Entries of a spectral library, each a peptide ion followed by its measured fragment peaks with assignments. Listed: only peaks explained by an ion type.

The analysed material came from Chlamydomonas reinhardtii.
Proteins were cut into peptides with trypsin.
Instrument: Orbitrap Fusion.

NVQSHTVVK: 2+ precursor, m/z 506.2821
186.124 | 100 a2
798.448 | 62 y7
670.387 | 38 y6
391.212 | 19 y7-NH3^2
214.118 | 18 b2
147.113 | 16 y1
583.356 | 14 y5
449.259 | 13 y8^2
129.102 | 13 y1-H2O
246.181 | 12 y2
390.721 | 11 y7-H2O^2
446.298 | 10 y4
130.086 | 10 y1-NH3
Certainty: 99%

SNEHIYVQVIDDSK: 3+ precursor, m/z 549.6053
577.282 | 100 y5
676.351 | 76 y6
744.330 | 67 b6
234.145 | 58 y2
843.398 | 58 b7
581.268 | 44 b5
464.198 | 42 y4
971.456 | 31 b8
787.384 | 30 y7-NH3
486.232 | 28 b8^2
804.410 | 21 y7
468.183 | 21 b4
349.171 | 19 y3
136.076 | 17 Imm-Y
228.134 | 14 internal-VQ
815.404 | 13 a7
267.108 | 10 internal-EH
216.134 | 10 y2-H2O
Certainty: 99%

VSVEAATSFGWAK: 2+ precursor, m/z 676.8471
1067.515 | 100 y10
867.436 | 81 y8
938.472 | 76 y9
796.398 | 66 y7
187.108 | 47 b2
159.113 | 46 a2
268.165 | 43 b3-H2O
695.351 | 42 y6
461.250 | 31 y4
229.118 | 30 internal-VE
316.150 | 21 internal-SVE
608.319 | 20 y5
300.155 | 20 internal-VEA
1253.612 | 19 y12
218.150 | 18 y2
387.187 | 18 internal-SVEA
1166.584 | 17 y11
415.218 | 16 b4
404.229 | 16 y3
201.123 | 14 y2-NH3
920.464 | 13 y9-H2O
1049.505 | 13 y10-H2O
169.097 | 11 b2-H2O
Certainty: 99%

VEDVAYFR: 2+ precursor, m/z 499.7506
770.383 | 100 y6
201.123 | 51 a2
556.287 | 38 y4
655.356 | 37 y5
899.425 | 33 y7
344.145 | 28 b3
229.118 | 26 b2
175.119 | 17 y1
136.076 | 11 Imm-Y
485.250 | 11 y3
322.187 | 11 y2
286.139 | 6 internal-DVA
Certainty: 99%